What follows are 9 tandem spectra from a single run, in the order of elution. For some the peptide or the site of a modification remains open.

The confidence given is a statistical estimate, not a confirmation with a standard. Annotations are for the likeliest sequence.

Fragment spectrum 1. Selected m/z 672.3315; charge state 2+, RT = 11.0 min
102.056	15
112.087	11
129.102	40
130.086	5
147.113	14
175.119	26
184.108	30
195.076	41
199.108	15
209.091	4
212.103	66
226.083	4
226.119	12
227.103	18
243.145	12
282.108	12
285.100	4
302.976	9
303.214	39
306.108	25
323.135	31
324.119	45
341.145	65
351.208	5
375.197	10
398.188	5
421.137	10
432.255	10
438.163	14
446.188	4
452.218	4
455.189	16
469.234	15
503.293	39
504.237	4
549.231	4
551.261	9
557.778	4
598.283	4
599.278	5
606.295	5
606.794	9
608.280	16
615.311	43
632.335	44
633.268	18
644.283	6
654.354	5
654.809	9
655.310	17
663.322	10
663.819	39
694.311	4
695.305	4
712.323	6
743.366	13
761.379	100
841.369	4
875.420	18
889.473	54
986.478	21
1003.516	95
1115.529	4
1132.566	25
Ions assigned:
147.113: y1
303.214: y2
432.255: y3
503.293: y4
632.335: y5
761.379: y6
889.473: y7
1003.516: y8
1132.566: y9
615.311: y10++
212.103: b2
341.145: b3
455.189: b4
712.323: b6
841.369: b7
599.278: b10++
129.102: y1-H2O
130.086: y1-NH3
743.366: y6-H2O
1115.529: y9-NH3
557.778: y9-H2O++
606.794: y10-NH3++
195.076: b2-NH3
323.135: b3-H2O
324.119: b3-NH3
438.163: b4-NH3
694.311: b6-H2O
695.305: b6-NH3
184.108: a2
663.322: precursor-H2O++
663.819: precursor-NH3++
199.108: int PE-CO
209.091: int PE-H2O
227.103: int PE
243.145: int NK
598.283: int PENKE
102.056: immonium E
112.087: immonium R-NH3
Candidates, best first:
1. NPENKEEAERK: 99%
Modified residues: none | Formula: C54H90N18O22 | Explained intensity: 78%

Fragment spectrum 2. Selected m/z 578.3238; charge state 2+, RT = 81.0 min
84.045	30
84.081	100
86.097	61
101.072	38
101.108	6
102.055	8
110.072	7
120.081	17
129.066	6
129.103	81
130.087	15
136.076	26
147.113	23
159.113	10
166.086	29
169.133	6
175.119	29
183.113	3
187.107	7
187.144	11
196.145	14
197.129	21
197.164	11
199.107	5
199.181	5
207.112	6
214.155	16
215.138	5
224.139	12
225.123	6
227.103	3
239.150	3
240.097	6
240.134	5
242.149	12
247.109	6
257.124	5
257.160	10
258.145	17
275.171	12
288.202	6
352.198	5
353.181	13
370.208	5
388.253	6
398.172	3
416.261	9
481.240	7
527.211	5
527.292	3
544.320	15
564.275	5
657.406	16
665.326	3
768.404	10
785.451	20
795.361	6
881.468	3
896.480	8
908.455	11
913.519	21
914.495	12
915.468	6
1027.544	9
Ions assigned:
175.119: y1
288.202: y2
416.261: y3
544.320: y4
657.406: y5
913.519: y7
242.149: b2
370.208: b3
527.292: y4-NH3
224.139: b2-H2O
225.123: b2-NH3
352.198: b3-H2O
353.181: b3-NH3
481.240: b4-NH3
101.072: a1
214.155: a2
84.045: immonium Q-NH3
86.097: immonium L/I
Candidates, best first:
1. QLQQLQQLR with an M+1 precursor: 90%
Modified residues: none | Formula: C49H87N17O15 | Explained intensity: 34% | Source protein: U4/U6.U5 tri-snRNP-associated protein 1 (SART1, O43290) | Location: 511-519

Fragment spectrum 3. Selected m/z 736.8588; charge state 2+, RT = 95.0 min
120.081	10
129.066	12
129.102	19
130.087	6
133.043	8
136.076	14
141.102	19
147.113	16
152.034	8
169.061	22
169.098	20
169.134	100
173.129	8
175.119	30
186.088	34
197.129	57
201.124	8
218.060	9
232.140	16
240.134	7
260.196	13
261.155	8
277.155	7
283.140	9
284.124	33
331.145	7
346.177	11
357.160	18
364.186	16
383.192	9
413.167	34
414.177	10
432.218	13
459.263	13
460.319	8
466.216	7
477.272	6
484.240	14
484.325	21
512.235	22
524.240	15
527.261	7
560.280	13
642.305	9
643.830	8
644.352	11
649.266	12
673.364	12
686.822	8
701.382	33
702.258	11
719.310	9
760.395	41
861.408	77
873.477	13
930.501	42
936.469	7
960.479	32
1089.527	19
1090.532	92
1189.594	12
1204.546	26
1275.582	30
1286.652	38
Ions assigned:
175.119: y1
232.140: y2
432.218: y4
560.280: y5
673.364: y6
760.395: y7
873.477: y8
930.501: y9
1090.532: y10
1189.594: y11
1286.652: y12
643.830: y12++
186.088: b2
283.140: b3
169.061: b2-NH3
331.145: int C(+57.02)GL
357.160: int PVC(+57.02)
527.261: int PVC(+57.02)GL
133.043: immonium C(cam)
Candidates, best first:
1. GQPVC(+57.02)GLSLQAEGR with an M+1 precursor: 45%
2. GQ(+0.98)PVC(+57.02)GLSLQAEGR: 45%
Either deamidation, or the instrument picked a heavier isotope.
Source protein: Protoporphyrinogen oxidase (PPOX, P50336) | Location: 254-267

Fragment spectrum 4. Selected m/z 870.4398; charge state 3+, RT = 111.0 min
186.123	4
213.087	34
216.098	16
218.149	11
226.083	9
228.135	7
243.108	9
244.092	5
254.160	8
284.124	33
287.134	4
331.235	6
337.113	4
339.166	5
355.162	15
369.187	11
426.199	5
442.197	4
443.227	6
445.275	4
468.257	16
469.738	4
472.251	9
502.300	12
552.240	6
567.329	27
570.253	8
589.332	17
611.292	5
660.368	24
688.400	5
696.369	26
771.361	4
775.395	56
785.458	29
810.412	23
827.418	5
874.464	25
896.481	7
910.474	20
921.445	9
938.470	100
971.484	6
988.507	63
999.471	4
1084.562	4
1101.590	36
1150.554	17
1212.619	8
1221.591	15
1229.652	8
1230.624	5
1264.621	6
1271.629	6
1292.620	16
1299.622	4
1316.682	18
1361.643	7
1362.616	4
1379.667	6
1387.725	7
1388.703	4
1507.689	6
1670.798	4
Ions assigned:
218.149: y2
331.235: y3
445.275: y4
502.300: y5
589.332: y6
660.368: y7
775.395: y8
874.464: y9
988.507: y10
1101.590: y11
1229.652: y12
1316.682: y13
1387.725: y14
254.160: b2
369.187: b3
468.257: b4
567.329: b5
696.369: b6
810.412: b7
938.470: b8
469.738: b8++
1150.554: b10
1221.591: b11
611.292: b11++
1292.620: b12
1379.667: b13
971.484: y10-NH3
1084.562: y11-NH3
1212.619: y12-NH3
827.418: y17-NH3++
921.445: b8-NH3
1361.643: b13-H2O
1362.616: b13-NH3
910.474: a8
1264.621: a12
213.087: int PD
216.098: int SQ
226.083: int EN-H2O
228.135: int LN
243.108: int NQ
244.092: int EN
284.124: int PDA
287.134: int ASQ
355.162: int PDAA
442.197: int PDAAS
443.227: int SQLN
570.253: int PDAASQ
Candidates, best first:
1. RPDVVENQPDAASQLNVDASGNLAK with an M+1 precursor: 90%
Modified residues: none | Formula: C108H178N34O41 | Explained intensity: 87% | Source protein: Methionine adenosyltransferase 2 subunit beta (MAT2B, Q9NZL9) | Location: 98-122

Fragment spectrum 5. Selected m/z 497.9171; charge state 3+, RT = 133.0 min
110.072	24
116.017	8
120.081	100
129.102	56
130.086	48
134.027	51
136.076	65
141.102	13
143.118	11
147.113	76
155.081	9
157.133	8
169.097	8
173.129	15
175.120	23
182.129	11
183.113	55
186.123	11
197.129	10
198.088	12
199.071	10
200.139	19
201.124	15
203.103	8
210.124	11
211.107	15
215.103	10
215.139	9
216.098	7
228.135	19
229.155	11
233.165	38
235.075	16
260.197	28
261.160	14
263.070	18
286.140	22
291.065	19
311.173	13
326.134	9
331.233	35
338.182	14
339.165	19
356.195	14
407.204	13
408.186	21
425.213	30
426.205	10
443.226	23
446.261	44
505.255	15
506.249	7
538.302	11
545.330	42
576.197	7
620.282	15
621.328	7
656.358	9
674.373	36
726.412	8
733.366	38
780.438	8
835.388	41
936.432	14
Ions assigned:
147.113: y1
260.197: y2
331.233: y3
446.261: y4
545.330: y5
674.373: y6
228.135: b2
356.195: b3
443.226: b4
129.102: y1-H2O
130.086: y1-NH3
656.358: y6-H2O
210.124: b2-H2O
211.107: b2-NH3
338.182: b3-H2O
339.165: b3-NH3
425.213: b4-H2O
538.302: b5-H2O
200.139: a2
286.140: int VDA
Candidates, best first:
1. QVQSLTC(+57.02)EVDALK with an M+1 precursor: 90%
Modified residues: carbamidomethylation on C7 | Formula: C62H107N17O23S | Explained intensity: 41% | Source protein: Vimentin (VIM, P08670) | Location: 322-334

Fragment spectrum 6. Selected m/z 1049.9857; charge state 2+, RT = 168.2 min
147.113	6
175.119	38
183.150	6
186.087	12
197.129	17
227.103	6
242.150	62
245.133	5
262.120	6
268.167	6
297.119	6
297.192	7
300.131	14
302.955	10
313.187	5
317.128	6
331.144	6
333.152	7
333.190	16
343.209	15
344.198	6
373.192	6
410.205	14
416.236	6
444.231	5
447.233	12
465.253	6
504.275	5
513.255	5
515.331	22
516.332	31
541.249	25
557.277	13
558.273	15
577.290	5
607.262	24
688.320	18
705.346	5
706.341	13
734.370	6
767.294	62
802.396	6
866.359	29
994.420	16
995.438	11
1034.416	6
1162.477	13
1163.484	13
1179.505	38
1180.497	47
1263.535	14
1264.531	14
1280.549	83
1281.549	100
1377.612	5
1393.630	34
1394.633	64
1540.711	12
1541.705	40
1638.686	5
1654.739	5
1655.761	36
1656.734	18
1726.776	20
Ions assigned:
175.119: y1
333.190: y3
447.233: y4
607.262: y5
767.294: y6
866.359: y7
994.420: y8
1179.505: y10
1280.549: y11
1393.630: y12
1540.711: y13
1654.739: y14
242.150: b3
373.192: b4
444.231: b5
558.273: b6
705.346: b7
1034.416: y9-NH3
1162.477: y10-NH3
1263.535: y11-NH3
541.249: b6-NH3
688.320: b7-NH3
416.236: a5
186.087: int AN
245.133: int LM
262.120: int NF
317.128: int MAN
1163.484: y10-NH3 M+1
1264.531: y11-NH3 M+1
1281.549: y11 M+1
1394.633: y12 M+1
1541.705: y13 M+1
Candidates, best first:
1. GALMANFLTQGQVC(+57.02)C(+57.02)NGTR with an M+1 precursor: 90%
Modified residues: carbamidomethylation on C14 and carbamidomethylation on C15 | Formula: C85H140N28O28S3 | Explained intensity: 68% | Source protein: 4-trimethylaminobutyraldehyde dehydrogenase (ALDH9A1, P49189) | Location: 275-293

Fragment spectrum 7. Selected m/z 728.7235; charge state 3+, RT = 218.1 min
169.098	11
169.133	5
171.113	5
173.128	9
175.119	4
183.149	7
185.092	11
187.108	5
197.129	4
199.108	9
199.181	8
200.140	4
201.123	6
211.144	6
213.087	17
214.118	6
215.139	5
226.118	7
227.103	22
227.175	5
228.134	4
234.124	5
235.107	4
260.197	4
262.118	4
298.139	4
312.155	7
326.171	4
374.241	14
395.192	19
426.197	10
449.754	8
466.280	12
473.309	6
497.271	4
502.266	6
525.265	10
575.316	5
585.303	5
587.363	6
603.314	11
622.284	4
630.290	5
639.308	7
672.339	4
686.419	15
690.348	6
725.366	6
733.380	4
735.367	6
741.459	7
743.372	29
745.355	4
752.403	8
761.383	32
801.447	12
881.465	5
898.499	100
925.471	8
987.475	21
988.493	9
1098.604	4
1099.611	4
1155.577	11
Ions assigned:
260.197: y2
374.241: y3
473.309: y4
686.419: y6
801.447: y7
898.499: y8
449.754: y8++
199.108: b2
603.314: b6
690.348: b7
761.383: b8
987.475: b10
585.303: b6-H2O
672.339: b7-H2O
743.372: b8-H2O
1155.577: b12-H2O
171.113: a2
575.316: a6
169.098: int AP
173.128: int IS-CO
183.149: int IP-CO
185.092: int PS
187.108: int VS
200.140: int NL-CO
201.123: int IS
211.144: int IP
213.087: int PD
214.118: int VN
227.103: int PQ(+0.98)
228.134: int NL
235.107: int SF
298.139: int APQ(+0.98)
312.155: int PDV
326.171: int PQ(+0.98)V
426.197: int PDVN
502.266: int PSFGI
525.265: int PDVNV
639.308: int PDVNVN
Candidates, best first:
1. TPSFGISAPQ(+0.98)VSIPDVNVNLK: 98%
Modified residues: deamidation on Q10 | Formula: C98H158N24O32 | Explained intensity: 74% | Source protein: Neuroblast differentiation-associated protein AHNAK (AHNAK, Q09666) | Location: 5184-5204

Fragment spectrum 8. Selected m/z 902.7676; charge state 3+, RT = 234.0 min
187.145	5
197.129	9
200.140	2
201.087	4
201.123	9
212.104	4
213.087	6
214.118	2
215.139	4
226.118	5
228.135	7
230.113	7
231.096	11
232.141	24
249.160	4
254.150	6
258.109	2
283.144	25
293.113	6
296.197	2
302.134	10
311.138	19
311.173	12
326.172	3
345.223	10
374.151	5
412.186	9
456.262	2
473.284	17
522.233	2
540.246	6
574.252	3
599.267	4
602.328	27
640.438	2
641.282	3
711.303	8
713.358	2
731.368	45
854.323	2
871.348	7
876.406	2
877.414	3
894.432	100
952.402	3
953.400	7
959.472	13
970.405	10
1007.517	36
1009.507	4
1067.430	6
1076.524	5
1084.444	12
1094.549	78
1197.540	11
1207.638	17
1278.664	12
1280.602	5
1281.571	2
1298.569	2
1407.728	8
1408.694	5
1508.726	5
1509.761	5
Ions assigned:
232.141: y2
345.223: y3
473.284: y4
602.328: y5
731.368: y6
894.432: y7
1007.517: y8
1094.549: y9
1207.638: y10
1278.664: y11
1407.728: y12
311.138: b2
412.186: b3
540.246: b4
711.303: b6
871.348: b7
970.405: b8
1084.444: b9
1197.540: b10
1298.569: b11
456.262: y4-NH3
713.358: y6-H2O
876.406: y7-H2O
877.414: y7-NH3
1076.524: y9-H2O
522.233: b4-H2O
854.323: b7-NH3
952.402: b8-H2O
953.400: b8-NH3
1067.430: b9-NH3
1281.571: b11-NH3
283.144: a2
187.145: int LT-CO
197.129: int LT-H2O
200.140: int NL-CO
201.087: int EA
201.123: int LS
212.104: int TQ-H2O
213.087: int TE-H2O
214.118: int VN
215.139: int LT
228.135: int NL
230.113: int TQ
231.096: int TE
258.109: int EQ
293.113: int YE
302.134: int TEA
374.151: int NC(+57.02)V
Candidates, best first:
1. YFTQGNC(+57.02)VNLTEALSLYEEQLGR with an M+1 precursor: 90%
Modified residues: carbamidomethylation on C7 | Formula: C118H181N31O40S | Explained intensity: 88% | Source protein: Spermine synthase (SMS, P52788) | Location: 312-334

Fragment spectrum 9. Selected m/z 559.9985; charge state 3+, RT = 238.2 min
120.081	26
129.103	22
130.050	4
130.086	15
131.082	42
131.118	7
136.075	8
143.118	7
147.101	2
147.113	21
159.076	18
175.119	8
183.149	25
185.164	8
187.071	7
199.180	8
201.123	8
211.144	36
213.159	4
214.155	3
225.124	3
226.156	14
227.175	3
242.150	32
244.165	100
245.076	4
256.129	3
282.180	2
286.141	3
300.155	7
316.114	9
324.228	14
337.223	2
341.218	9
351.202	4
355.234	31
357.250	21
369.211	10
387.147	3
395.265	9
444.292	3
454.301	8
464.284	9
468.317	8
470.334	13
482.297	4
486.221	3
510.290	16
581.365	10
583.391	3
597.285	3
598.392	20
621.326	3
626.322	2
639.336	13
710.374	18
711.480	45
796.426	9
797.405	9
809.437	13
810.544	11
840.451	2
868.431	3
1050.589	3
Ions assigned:
147.113: y1
244.165: y2
357.250: y3
470.334: y4
598.392: y5
711.480: y6
810.544: y7
159.076: b2
256.129: b3
369.211: b4
482.297: b5
797.405: b8
129.103: y1-H2O
130.086: y1-NH3
226.156: y2-H2O
581.365: y5-NH3
351.202: b4-H2O
464.284: b5-H2O
131.082: a2
341.218: a4
454.301: a5
183.149: int PL-CO
185.164: int VL-CO
187.071: int AD
199.180: int LI-CO
211.144: int PL
213.159: int VL
214.155: int LQ-CO
227.175: int LI
242.150: int LQ
245.076: int DQ(+0.98)
282.180: int APL
300.155: int IAD
316.114: int ADQ(+0.98)
324.228: int PLI
355.234: int LQL
395.265: int APLI
468.317: int LQLL
510.290: int PLIAD
639.336: int PLIADQ(+0.98)
Candidates, best first:
1. SAPLIADQ(+0.98)AVLQLLPK: 99%
Modified residues: deamidation on Q8 | Formula: C77H132N18O23 | Explained intensity: 82% | Source protein: Neutral cholesterol ester hydrolase 1 (NCEH1, Q6PIU2) | Location: 324-339

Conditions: The sample originates from Homo sapiens. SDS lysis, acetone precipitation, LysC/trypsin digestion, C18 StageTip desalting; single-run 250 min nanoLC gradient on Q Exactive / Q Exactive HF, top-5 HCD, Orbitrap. Proteins were cut into peptides with trypsin. Fragmentation mode: HCD.